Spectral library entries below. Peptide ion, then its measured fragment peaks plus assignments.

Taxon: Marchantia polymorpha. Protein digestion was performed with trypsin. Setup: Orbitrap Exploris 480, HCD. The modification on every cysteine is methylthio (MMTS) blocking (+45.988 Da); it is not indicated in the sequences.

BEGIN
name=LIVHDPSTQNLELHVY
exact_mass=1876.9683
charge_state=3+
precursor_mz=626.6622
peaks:
120.081   100, 129.054   11, 129.102   42,
130.086   15, 131.070   26, 136.075   29 (Y immonium),
147.112   20, 149.080   14, 159.091   11,
171.112   9, 173.128   9, 175.118   12,
183.113   8, 199.180   51 (a2), 200.139   23,
201.123   12, 205.107   8, 209.140   8,
213.066   10, 213.086   15, 215.139   9,
227.102   11, 227.175   21 (b2), 228.133   9,
230.113   23, 237.135   30, 243.134   10,
251.150   15, 253.093   26, 260.197   11,
265.118   8, 350.218   11 (IVH internal), 352.161   28 (VHD internal),
358.694   41, 380.193   19 (ELH internal), 418.207   23 (y3),
457.193   28, 465.244   9 (IVHD internal), 531.293   9 (y4),
559.272   9, 570.275   12, 578.328   39 (b5),
590.292   11, 607.320   8, 619.326   15,
660.333   12 (y5), 688.310   8, 706.389   14,
716.381   73, 757.336   19, 762.412   20 (b7),
773.418   9 (y6), 775.344   26, 804.388   9,
845.458   10 (b8-H2O), 863.456   33 (b8), 870.425   12 (y7-NH3),
887.454   12 (y7), 991.516   11 (b9), 992.494   22,
1017.463   12, 1057.413   9, 1091.513   9,
1105.573   9
END
Certainty: near certain, 99%

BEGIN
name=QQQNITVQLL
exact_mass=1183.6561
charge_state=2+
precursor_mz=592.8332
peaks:
120.081   88, 129.065   20, 129.102   19,
130.050   32, 132.102   42 (y1), 136.075   29,
147.076   39, 159.091   15, 169.097   14,
171.149   83, 173.128   24, 197.128   32,
199.144   36, 201.123   34, 214.155   14,
215.139   17, 224.139   14, 228.134   45,
240.098   29 (b2-NH3), 242.150   18, 245.186   72 (y2),
257.124   30 (b2), 274.187   46, 292.661   26,
311.171   16 (NIT-H2O internal), 329.182   32 (NIT internal), 331.197   73,
339.171   29, 339.663   26, 348.176   100,
355.233   23 (y3-H2O), 357.183   23, 358.163   15,
368.155   27 (b3-NH3), 385.183   16 (b3), 397.712   20,
439.229   16, 481.214   17 (b4-H2O), 482.198   31 (b4-NH3),
499.225   31 (b4), 517.276   18, 550.262   14,
567.288   17, 595.282   52 (b5-NH3), 601.365   14,
612.308   32 (b5), 633.299   18, 661.295   14,
677.333   25, 678.321   33, 695.345   59 (b6-H2O),
696.335   36 (b6-NH3), 713.355   33 (b6), 748.436   22,
776.398   15, 777.391   15, 790.370   15,
794.415   28 (b7-H2O), 795.409   21, 812.427   17 (b7),
889.434   24, 922.473   16 (b8-H2O), 925.401   20,
987.511   23
END
Certainty: near certain, 99%

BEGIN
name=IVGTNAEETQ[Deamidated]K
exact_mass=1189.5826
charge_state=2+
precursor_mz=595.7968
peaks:
129.102   6 (y1-H2O), 130.086   2 (y1-NH3), 131.081   2 (GT-CO internal),
141.066   1 (GT-H2O internal), 147.113   7 (y1), 157.097   2 (VG internal),
159.076   2 (GT internal), 185.165   100 (a2), 186.087   3 (NA internal),
213.159   25 (b2), 231.097   1 (ET internal), 240.134   3,
255.108   2 (GTN-H2O internal), 258.144   3 (y2-H2O), 270.180   4 (b3),
273.119   3 (GTN internal), 276.155   3 (y2), 315.129   2 (NAE internal),
342.129   2, 344.155   4 (GTNA internal), 376.218   1,
377.202   12 (y3), 428.176   1, 452.207   1 (y8-H2O²⁺),
455.186   2, 456.172   2, 472.203   2,
473.197   3, 480.716   6 (y9-H2O²⁺), 488.234   4 (y4-H2O),
506.244   13 (y4), 530.250   4 (y10-H2O²⁺), 539.208   1,
556.236   1, 557.219   1, 567.203   2,
584.229   2, 585.217   1, 602.241   3,
617.275   3 (y5-H2O), 635.286   11 (y5), 667.266   1,
668.252   2, 685.276   4, 686.263   2,
703.286   3, 706.324   11 (y6), 797.297   1,
802.356   2 (y7-H2O), 803.341   3 (y7-NH3), 814.320   3,
819.380   2, 820.366   14 (y7), 832.330   2,
903.403   1 (y8-H2O), 921.415   8 (y8), 942.409   1,
943.406   2, 960.425   13 (y9-H2O), 977.452   6,
978.436   92 (y9), 1059.495   3 (y10-H2O), 1076.516   1,
1077.505   20 (y10)
END
Certainty: near certain, 99%

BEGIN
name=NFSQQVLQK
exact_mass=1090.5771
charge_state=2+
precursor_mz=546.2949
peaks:
120.081   66 (F immonium), 129.102   19 (y1-H2O), 130.065   16,
130.086   13 (y1-NH3), 136.075   22, 143.081   3,
147.113   24 (y1), 169.097   5, 172.075   3,
173.128   6, 175.086   13, 175.119   10,
201.123   4, 212.102   5, 216.098   9 (SQ internal),
217.097   27 (FS-H2O internal), 230.113   3, 234.123   100 (a2),
235.107   3 (FS internal), 239.150   4, 240.134   5,
242.149   7 (LQ internal), 244.165   3 (y4²⁺), 245.091   14 (b2-NH3),
257.124   6 (QQ internal), 257.160   11 (y2-H2O), 258.144   16 (y2-NH3),
262.118   23 (b2), 275.171   13 (y2), 283.140   6,
304.161   4, 315.097   5, 327.129   3,
331.140   4 (b3-H2O), 339.166   6, 341.218   4 (QVL internal),
344.156   16 (SQQ internal), 349.151   3 (b3), 353.217   3,
373.151   4, 388.255   27 (y3), 443.224   18 (SQQV internal),
487.323   15 (y4), 501.209   7, 514.237   7,
556.307   6, 598.353   7 (y5-NH3), 600.274   4,
615.381   11 (y5), 632.301   4, 649.305   4,
720.334   4, 725.430   4, 726.413   12 (y6-NH3),
737.465   9, 743.440   13 (y6), 760.359   4,
791.371   4, 813.445   7 (y7-NH3), 830.472   62 (y7),
891.397   4, 949.440   3, 977.546   3 (y8),
987.524   19
END
Certainty: near certain, 99%

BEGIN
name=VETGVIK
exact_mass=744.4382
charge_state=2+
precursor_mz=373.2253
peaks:
120.081   1, 129.102   34 (y1-H2O), 130.086   19 (y1-NH3),
147.105   2, 147.113   44 (y1), 147.120   1,
156.102   2, 157.097   1 (GV internal), 159.076   8 (TG internal),
175.118   1, 183.113   6, 185.092   2,
185.165   3 (VI-CO internal), 195.076   4, 201.123   100 (a2),
203.103   1 (ET-CO internal), 213.087   3 (ET-H2O internal), 213.123   7,
213.160   2 (VI internal), 224.103   2, 229.118   38 (b2),
230.150   4, 231.098   3 (ET internal), 240.134   1 (TGV-H2O internal),
242.114   1, 242.186   7 (y2-H2O), 252.097   1,
258.130   1, 258.144   58 (TGV internal), 260.196   68 (y2),
260.215   1, 270.108   6 (ETG-H2O internal), 270.180   2 (GVI internal),
288.119   11 (ETG internal), 305.682   1, 323.171   6,
330.165   2 (b3), 341.181   23, 343.234   5,
351.165   3, 353.217   1, 357.214   1,
359.192   15 (a4), 359.265   6 (y3), 364.220   1 (parent-H2O²⁺),
369.176   18 (b4-H2O), 371.228   7 (TGVI internal), 387.187   24 (b4),
416.286   20 (y4), 454.266   2, 459.267   1,
468.245   1 (b5-H2O), 472.276   2, 473.309   2,
482.260   3, 499.323   3 (y5-H2O), 500.272   4,
503.299   1, 517.333   87 (y5), 527.318   2,
572.350   1, 610.354   10, 628.365   31 (y6-H2O),
646.376   76 (y6)
END
Certainty: near certain, 99%